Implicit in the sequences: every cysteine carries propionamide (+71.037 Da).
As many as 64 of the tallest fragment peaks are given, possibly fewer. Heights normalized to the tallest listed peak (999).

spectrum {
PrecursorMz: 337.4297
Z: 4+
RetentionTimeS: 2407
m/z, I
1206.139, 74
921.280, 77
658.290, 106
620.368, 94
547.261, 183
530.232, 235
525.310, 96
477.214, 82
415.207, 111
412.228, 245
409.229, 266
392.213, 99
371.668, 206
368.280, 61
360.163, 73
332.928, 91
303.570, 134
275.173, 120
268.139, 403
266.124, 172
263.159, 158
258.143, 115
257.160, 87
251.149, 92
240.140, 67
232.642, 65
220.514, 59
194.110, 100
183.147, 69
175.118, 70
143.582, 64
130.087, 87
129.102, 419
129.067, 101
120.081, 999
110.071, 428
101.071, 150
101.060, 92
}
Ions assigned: y(2) = 275.173; y(3) = 412.228; y(4) = 525.310; y(4)++ = 263.159; b(4) = 547.261; y(1)-H2O = 129.102; y(1)-NH3 = 130.087; y(2)-H2O = 257.160; y(2)-NH3 = 258.143; y(6)-NH3++ = 392.213; b(2)-NH3 = 268.139; b(3)-NH3 = 415.207; b(4)-NH3 = 530.232; b(5)-NH3 = 658.290; a(1) = 101.071; p-H2O++++ = 332.928; int LH = 251.149; int HQ = 266.124; Imm-H = 110.071; Imm-F = 120.081
Peptide candidates:
1) QRFDQFLHQK, probability 0.90
Mods: none | Formula: C61H91N19O16 | Error: +0.4 ppm | Intensity explained: 71% | Cleavages seen: 4 of 9 | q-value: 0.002 | Residues whose order the peaks leave open: Q1-D4, Q5-F6, Q9-K10

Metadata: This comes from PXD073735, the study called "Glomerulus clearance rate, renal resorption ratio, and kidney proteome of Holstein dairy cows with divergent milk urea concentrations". The specimen is from Bos taurus. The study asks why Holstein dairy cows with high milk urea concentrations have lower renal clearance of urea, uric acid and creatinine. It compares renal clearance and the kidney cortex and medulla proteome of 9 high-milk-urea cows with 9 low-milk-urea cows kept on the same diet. Kidney cortex and medulla powder was lysed, separated by SDS-PAGE, and each lane cut into 10 slices for in-gel trypsin digestion. Peptides were run on EASY-nLC 1200 C18 nanoLC with a Q Exactive HF Orbitrap; slice data merged per animal. The sample: strain: German Holstein; material: kidney cortex and medulla; medium: total mixed ration, 15% crude protein. The peptides result from digestion with trypsin. The spectra were recorded on Q Exactive HF.